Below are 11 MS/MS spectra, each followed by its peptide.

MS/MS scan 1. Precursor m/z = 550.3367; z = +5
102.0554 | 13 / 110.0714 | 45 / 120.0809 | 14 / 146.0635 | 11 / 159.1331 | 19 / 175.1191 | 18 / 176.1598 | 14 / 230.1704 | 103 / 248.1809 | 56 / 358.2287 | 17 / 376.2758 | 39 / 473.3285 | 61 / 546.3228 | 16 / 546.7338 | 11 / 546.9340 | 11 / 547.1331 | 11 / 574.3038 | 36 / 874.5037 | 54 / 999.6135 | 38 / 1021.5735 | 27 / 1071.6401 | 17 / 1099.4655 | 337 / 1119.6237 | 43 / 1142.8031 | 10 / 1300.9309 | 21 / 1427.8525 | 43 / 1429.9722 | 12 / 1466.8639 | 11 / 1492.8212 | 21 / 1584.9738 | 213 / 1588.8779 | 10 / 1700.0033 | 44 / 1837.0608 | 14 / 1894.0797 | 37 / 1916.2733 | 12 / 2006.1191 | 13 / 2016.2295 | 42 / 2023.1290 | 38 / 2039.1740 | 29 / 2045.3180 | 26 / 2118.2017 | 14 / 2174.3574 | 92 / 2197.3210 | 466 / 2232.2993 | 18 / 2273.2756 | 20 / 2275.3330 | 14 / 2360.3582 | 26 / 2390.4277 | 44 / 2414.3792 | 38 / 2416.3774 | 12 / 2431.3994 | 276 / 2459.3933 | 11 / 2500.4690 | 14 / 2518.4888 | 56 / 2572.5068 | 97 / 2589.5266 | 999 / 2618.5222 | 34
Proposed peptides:
1. (tmt)-QTDEEK(tmt)EELK(tmt)K(tmt)PK(tmt) - 0.90
Mass error: +0.6 ppm; From protein: Adipocyte enhancer-binding protein 1 (AEBP1, Q8IUX7)
Assigned peaks:
  102.06 imm. E
  230.17 cleaved tag
  358.23 b1
  376.28 y1
  473.33 y2
  546.73 parent-H2O 5+
  546.93 parent-NH3 5+
  547.13 parent-NH3 5+ isotope
  574.30 b3
  1300.93 y5
  1429.97 y6
  1916.27 y8
  2045.32 y9
  2174.36 y10
  2275.33 b11
  2390.43 y12

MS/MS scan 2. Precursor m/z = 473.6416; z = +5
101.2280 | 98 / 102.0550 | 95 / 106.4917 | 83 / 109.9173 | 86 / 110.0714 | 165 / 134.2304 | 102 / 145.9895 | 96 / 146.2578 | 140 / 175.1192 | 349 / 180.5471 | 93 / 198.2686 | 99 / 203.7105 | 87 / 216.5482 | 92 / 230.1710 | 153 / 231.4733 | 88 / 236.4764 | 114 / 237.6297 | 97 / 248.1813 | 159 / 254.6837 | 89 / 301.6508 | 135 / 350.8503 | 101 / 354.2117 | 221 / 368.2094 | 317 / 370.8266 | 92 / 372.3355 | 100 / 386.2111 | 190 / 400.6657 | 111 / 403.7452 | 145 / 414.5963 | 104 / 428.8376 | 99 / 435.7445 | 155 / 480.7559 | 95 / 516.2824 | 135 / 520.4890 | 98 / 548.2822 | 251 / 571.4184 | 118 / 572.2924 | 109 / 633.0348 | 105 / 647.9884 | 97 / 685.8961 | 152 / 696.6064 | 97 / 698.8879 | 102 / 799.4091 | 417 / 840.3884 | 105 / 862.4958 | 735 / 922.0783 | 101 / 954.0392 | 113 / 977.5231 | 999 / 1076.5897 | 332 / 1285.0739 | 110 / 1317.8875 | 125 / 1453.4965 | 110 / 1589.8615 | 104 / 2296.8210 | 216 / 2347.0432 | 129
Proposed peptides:
1. (tmt)-M(ox)REHVM(ox)NEVDTNK(tmt)DR - 0.90
Mass error: -0.5 ppm; From protein: Nucleobindin-2 (NUCB2, P80303)
Assigned peaks:
  102.06 imm. E
  110.07 imm. H
  175.12 y1
  230.17 cleaved tag
  480.76 y6-NH3 2+
  516.28 b2-NH3
  799.41 b4
  862.50 y5
  977.52 y6
  1076.59 y7

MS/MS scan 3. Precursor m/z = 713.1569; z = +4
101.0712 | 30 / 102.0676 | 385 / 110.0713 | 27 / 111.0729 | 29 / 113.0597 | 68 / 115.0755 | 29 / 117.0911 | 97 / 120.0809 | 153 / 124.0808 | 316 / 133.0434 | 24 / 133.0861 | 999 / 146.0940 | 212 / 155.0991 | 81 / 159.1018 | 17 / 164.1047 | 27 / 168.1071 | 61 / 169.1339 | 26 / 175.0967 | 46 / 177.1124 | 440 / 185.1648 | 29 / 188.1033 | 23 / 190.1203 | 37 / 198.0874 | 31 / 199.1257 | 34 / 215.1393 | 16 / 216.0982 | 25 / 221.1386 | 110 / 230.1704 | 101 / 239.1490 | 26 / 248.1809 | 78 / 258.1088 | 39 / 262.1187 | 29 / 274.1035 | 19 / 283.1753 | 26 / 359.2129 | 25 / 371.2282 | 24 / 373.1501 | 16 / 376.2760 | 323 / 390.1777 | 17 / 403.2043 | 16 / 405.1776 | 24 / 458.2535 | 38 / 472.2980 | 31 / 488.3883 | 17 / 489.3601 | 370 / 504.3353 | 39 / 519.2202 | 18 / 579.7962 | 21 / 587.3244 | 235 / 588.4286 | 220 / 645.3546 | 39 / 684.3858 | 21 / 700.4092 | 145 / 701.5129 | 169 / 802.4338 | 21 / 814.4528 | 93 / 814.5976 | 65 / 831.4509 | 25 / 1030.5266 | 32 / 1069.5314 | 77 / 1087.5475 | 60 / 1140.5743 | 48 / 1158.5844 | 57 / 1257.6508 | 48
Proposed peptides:
1. (tmt)-ELDINTDGAVNFQEFLILVIK(tmt) - 0.99
Mass error: -0.2 ppm; From protein: Protein S100-A8 (S100A8, P05109)
Assigned peaks:
  101.07 imm. Q
  120.08 imm. F
  230.17 cleaved tag
  274.10 internal TDG
  359.21 b1
  376.28 y1
  390.18 internal NFQ
  405.18 internal FQE
  472.30 b2
  489.36 y2
  519.22 internal NFQE
  587.32 b3
  588.43 y3
  700.41 b4
  701.51 y4
  814.45 b5
  814.60 y5
  1030.53 b7
  1069.53 b8-H2O
  1087.55 b8
  1140.57 b9-H2O
  1158.58 b9
  1257.65 b10

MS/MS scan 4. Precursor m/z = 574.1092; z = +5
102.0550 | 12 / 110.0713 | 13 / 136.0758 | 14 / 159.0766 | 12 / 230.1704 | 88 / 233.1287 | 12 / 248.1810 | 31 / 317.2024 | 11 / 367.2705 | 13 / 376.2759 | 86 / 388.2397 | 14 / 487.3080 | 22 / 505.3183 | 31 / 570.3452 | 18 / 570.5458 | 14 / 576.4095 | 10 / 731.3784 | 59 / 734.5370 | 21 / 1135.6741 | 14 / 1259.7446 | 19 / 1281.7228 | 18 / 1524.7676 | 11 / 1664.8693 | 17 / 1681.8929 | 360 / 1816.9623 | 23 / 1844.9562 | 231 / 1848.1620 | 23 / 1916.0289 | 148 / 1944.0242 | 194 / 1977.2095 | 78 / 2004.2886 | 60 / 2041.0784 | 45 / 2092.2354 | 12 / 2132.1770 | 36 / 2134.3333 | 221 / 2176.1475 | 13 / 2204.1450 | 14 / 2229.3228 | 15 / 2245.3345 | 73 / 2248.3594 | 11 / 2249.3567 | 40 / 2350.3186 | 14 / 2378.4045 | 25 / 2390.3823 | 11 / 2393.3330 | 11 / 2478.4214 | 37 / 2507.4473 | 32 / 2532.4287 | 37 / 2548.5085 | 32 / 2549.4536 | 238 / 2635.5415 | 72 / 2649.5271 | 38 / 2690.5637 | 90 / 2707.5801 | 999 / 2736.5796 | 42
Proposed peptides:
1. (tmt)-EALEHK(tmt)DREDYVPYTGEK(tmt) - 0.90
Mass error: -0.7 ppm; From protein: Tropomodulin-3 (TMOD3, Q9NYL9)
Assigned peaks:
  102.06 imm. E
  110.07 imm. H
  136.08 imm. Y
  230.17 cleaved tag
  376.28 y1
  487.31 y2-H2O
  505.32 y2
  1281.72 b7
  1664.87 b10-NH3
  1681.89 b10
  1816.96 a11
  1844.96 b11
  1916.03 a12
  1944.02 b12
  2041.08 b13
  2176.15 a14
  2204.15 b14

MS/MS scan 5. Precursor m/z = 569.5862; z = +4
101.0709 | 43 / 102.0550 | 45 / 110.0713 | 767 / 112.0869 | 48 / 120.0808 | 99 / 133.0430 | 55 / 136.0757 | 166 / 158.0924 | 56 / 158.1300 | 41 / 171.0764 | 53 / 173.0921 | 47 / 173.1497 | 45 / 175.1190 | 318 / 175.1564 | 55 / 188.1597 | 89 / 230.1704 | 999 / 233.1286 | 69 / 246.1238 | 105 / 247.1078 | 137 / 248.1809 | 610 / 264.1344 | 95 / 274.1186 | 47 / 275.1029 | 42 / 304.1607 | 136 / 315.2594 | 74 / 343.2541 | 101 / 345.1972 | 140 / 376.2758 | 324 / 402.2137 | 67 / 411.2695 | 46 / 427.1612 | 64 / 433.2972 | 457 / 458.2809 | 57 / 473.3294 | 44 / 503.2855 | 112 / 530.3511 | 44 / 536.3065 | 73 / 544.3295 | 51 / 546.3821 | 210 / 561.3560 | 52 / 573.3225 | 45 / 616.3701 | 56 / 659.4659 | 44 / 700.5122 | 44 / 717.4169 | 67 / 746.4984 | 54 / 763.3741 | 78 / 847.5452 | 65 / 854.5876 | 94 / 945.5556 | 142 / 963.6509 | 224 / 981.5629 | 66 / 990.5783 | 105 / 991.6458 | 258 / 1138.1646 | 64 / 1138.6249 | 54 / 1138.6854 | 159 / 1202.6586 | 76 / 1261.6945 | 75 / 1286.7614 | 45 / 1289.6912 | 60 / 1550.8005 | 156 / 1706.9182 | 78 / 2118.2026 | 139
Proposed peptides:
1. (tmt)-DLQGGIK(tmt)DLSK(tmt)EER - 0.90
Mass error: +0.2 ppm; From protein: RalA-binding protein 1 (RALBP1, Q15311)
Assigned peaks:
  101.07 imm. Q
  102.06 imm. E
  112.09 imm. R-NH3
  158.09 y1-NH3
  175.12 y1
  230.17 cleaved tag
  304.16 y2
  345.20 b1
  458.28 b2
  990.58 y6
  1138.16 parent 2+

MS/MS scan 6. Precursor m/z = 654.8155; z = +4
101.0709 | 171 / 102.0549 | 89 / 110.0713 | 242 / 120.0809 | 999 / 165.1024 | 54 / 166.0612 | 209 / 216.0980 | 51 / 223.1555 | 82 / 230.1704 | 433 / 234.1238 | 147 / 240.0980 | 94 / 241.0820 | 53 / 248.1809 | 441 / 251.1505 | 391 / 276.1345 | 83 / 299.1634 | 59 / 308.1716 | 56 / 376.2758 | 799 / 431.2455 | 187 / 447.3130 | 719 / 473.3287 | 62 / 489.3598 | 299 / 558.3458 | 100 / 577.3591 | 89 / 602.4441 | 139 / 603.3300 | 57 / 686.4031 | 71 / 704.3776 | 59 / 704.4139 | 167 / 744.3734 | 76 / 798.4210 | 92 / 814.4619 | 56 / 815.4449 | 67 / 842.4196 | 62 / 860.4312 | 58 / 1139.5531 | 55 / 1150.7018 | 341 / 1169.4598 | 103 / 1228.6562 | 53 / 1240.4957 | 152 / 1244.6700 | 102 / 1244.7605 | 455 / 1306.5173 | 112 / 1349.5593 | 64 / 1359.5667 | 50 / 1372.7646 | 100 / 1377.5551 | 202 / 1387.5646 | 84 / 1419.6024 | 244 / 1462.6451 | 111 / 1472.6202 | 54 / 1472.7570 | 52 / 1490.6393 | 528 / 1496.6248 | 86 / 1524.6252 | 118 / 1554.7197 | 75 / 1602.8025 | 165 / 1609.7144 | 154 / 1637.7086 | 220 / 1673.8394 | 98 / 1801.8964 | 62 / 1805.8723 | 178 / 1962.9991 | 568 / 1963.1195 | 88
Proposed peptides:
1. (tmt)-IHGNTC(cam)SMC(cam)EAFFQQEAK(tmt) - 0.90
Mass error: -0.3 ppm; From protein: Serine protease inhibitor Kazal-type 5 (SPINK5, Q9NQ38)
Assigned peaks:
  101.07 imm. Q
  102.05 imm. E
  110.07 imm. H
  120.08 imm. F
  230.17 cleaved tag
  376.28 y1
  447.31 y2
  558.35 y3-H2O
  686.40 y4-H2O
  704.41 y4
  814.46 y5-H2O
  815.44 y5-NH3
  1419.60 b10
  1462.65 a11
  1472.62 b11-H2O
  1490.64 b11
  1609.71 a12
  1637.71 b12

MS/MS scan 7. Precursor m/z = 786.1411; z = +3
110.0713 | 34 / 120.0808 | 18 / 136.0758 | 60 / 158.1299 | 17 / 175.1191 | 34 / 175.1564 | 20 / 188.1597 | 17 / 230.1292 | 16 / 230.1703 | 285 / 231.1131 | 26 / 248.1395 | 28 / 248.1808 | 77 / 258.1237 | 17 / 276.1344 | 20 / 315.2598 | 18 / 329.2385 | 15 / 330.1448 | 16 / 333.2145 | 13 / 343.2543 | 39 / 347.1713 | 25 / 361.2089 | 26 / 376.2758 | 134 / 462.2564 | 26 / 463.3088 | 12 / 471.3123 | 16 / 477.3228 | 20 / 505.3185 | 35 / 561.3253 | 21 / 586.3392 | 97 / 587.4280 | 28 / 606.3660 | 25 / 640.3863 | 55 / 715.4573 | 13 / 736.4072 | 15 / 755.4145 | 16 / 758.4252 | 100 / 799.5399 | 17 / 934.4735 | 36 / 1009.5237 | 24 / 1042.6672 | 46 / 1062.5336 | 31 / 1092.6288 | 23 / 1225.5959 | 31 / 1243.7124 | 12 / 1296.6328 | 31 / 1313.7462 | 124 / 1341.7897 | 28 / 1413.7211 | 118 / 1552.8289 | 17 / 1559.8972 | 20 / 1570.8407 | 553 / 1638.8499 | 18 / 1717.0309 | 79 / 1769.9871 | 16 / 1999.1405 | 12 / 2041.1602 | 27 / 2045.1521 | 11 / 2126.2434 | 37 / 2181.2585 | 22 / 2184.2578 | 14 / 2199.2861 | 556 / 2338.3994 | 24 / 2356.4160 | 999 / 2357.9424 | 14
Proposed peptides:
1. (tmt)-K(tmt)AAALEAMK(tmt)DYTK(tmt) - 0.90
Mass error: +0.3 ppm; From protein: Stress-induced-phosphoprotein 1 (STIP1, P31948)
Assigned peaks:
  136.08 imm. Y
  230.17 cleaved tag
  376.28 y1
  477.32 y2
  587.43 b1
  640.39 y3
  755.41 y4
  1042.67 b6
  1243.71 y6
  1717.03 b10
  1769.99 y12
  2356.42 parent

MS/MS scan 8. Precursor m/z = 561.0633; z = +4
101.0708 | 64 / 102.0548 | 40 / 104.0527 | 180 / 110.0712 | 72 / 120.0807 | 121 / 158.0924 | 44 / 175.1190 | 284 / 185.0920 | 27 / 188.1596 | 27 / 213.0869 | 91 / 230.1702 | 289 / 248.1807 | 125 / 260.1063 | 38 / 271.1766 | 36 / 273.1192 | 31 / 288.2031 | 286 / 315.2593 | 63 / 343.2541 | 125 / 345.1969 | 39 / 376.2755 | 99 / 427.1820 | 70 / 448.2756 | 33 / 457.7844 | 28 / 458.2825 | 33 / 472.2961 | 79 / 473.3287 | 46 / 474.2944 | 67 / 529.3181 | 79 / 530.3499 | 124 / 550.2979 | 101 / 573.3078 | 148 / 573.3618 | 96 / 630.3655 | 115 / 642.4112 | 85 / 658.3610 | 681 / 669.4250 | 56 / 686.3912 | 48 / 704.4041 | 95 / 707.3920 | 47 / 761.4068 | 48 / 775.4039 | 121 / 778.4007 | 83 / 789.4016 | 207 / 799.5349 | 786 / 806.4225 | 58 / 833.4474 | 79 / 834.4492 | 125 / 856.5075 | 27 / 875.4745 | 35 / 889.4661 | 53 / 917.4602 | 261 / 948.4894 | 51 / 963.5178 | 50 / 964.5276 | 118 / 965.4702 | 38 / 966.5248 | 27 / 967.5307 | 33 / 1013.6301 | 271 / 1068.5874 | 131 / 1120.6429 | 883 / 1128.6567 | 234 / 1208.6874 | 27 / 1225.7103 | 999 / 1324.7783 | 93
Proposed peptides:
1. (tmt)-IEGEMQVPDVDIRGPK(tmt) - 0.99
Mass error: +0.0 ppm; From protein: Neuroblast differentiation-associated protein AHNAK (AHNAK, Q09666)
Assigned peaks:
  101.07 imm. Q
  102.05 imm. E
  104.05 imm. M
  185.09 internal PD-CO
  213.09 internal PD
  230.17 cleaved tag
  260.11 internal MQ
  315.26 a1
  343.25 b1
  376.28 y1
  427.18 internal PDVD
  457.78 y6 2+
  458.28 y6 2+ isotope
  472.30 b2
  473.33 y2
  529.32 b3
  530.35 y3
  630.37 a4
  658.36 b4
  669.43 y4-NH3
  761.41 a5
  789.40 b5
  799.53 y5
  889.47 a6
  917.46 b6
  1013.63 y7
  1128.66 y8
  1208.69 y9-NH3
  1225.71 y9
  1324.78 y10

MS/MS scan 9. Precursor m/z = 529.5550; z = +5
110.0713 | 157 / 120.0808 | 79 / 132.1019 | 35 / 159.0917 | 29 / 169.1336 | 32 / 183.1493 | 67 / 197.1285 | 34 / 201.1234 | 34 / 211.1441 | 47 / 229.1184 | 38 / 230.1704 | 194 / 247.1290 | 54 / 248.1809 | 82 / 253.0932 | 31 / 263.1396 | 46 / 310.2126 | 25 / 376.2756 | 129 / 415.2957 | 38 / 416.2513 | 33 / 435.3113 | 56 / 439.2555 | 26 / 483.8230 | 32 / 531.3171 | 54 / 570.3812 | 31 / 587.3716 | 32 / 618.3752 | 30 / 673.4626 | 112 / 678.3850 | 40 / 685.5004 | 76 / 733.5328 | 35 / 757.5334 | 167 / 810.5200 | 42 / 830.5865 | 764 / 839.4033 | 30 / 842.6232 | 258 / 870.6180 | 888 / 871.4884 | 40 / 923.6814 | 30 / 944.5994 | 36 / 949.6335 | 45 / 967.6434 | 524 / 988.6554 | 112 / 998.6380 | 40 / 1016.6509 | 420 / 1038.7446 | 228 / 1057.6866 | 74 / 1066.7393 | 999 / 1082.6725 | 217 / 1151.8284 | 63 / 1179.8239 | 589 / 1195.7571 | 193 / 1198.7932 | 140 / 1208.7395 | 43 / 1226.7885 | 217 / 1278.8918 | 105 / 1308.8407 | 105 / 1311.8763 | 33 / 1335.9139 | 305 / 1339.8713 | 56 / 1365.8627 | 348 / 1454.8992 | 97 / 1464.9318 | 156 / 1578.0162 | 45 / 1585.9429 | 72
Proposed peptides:
1. (tmt)-LK(tmt)GIPVLVGLLDHPK(tmt)K(tmt) - 0.99
Mass error: -0.0 ppm; From protein: Catenin delta-1 (CTNND1, O60716)
Assigned peaks:
  110.07 imm. H
  169.13 internal PV-CO
  183.15 internal IP-CO
  197.13 internal PV
  201.12 internal LD-CO
  211.14 internal IP
  229.12 internal LD
  230.17 cleaved tag
  253.09 internal DH
  310.21 internal IPV
  376.28 y1
  733.53 y2
  757.53 b3
  830.59 y3
  842.62 a4
  870.62 b4
  949.63 y4-H2O
  967.64 y4
  1038.74 a6
  1066.74 b6
  1082.67 y5
  1151.83 a7
  1179.82 b7
  1195.76 y6
  1278.89 b8
  1308.84 y7
  1335.91 b9
  1365.86 y8
  1464.93 y9
  1578.02 y10

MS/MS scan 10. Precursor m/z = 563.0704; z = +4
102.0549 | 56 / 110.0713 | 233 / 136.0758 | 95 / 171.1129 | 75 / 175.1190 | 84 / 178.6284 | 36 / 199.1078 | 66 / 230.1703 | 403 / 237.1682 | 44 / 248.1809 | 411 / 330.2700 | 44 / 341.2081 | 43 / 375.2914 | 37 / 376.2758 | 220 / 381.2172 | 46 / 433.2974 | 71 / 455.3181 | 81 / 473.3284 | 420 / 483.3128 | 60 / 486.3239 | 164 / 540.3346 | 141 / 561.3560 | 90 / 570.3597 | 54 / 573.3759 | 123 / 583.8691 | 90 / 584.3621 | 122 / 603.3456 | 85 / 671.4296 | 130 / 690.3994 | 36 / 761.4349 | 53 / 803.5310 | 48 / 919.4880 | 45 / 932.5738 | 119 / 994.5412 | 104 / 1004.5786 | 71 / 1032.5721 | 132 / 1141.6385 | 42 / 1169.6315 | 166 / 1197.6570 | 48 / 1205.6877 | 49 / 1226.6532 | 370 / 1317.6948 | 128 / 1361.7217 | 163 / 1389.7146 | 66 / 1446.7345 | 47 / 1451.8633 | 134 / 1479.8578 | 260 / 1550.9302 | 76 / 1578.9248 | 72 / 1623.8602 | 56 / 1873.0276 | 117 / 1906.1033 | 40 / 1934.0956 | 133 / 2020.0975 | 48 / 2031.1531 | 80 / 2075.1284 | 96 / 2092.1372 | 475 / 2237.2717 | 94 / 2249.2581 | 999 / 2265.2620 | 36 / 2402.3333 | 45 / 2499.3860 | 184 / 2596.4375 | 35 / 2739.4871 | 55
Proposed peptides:
1. (tmt)-K(tmt)VEEEEDESALK(tmt)R - 0.90
Mass error: +0.3 ppm; From protein: DNA replication licensing factor MCM6 (MCM6, Q14566)
Assigned peaks:
  102.05 imm. E
  175.12 y1
  230.17 cleaved tag
  803.53 y5
  932.57 y6
  1317.69 b7
  1446.73 b8
  2249.26 parent

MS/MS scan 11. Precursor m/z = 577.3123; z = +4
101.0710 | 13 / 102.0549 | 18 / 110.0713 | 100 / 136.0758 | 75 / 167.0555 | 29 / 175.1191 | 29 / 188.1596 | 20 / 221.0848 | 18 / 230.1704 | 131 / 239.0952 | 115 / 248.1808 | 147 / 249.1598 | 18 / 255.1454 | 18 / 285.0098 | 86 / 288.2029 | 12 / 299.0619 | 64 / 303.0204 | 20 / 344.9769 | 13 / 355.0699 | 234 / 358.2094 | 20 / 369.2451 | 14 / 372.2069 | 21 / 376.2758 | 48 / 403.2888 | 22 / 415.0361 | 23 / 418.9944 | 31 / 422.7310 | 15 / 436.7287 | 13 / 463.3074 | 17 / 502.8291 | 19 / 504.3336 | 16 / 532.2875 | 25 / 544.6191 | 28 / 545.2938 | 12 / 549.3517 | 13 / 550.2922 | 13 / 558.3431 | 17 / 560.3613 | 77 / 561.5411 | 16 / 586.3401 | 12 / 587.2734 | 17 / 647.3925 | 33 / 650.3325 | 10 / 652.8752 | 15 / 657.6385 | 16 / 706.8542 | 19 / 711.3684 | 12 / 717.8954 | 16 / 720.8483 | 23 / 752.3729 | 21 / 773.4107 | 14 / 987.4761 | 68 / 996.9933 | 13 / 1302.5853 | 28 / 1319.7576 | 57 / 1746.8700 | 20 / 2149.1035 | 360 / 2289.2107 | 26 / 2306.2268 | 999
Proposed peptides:
1. (tmt)-RPMEEDGEEK(tmt)SPSK(tmt) - 0.90
Mass error: +0.4 ppm; From protein: Interleukin enhancer-binding factor 3 (ILF3, Q12906)
Assigned peaks:
  102.05 imm. E
  230.17 cleaved tag
  372.21 b4 2+
  376.28 y1
  436.73 b5 2+
  463.31 y2
  502.83 y5 2+
  558.34 y6-H2O 2+
  560.36 y3
  587.27 b8 2+
  647.39 y4
  717.90 y9 2+
  773.41 y10-H2O 2+
  987.48 b6
  1302.59 b9
  1319.76 y8
  1746.87 b11
  2306.23 parent

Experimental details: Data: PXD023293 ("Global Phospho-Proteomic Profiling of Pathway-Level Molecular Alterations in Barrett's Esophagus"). Sample organism: Homo sapiens. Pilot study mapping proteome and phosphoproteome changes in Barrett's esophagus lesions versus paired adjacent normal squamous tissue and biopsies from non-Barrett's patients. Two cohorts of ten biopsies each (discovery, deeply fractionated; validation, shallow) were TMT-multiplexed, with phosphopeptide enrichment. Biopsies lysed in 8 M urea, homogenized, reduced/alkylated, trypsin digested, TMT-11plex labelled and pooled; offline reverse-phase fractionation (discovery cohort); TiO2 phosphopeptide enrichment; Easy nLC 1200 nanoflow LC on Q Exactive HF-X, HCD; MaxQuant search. Digestion enzyme: trypsin. These spectra were measured on Q Exactive HF-X. Fragment peaks have been charge-reduced to 1+ wherever their charge could be determined.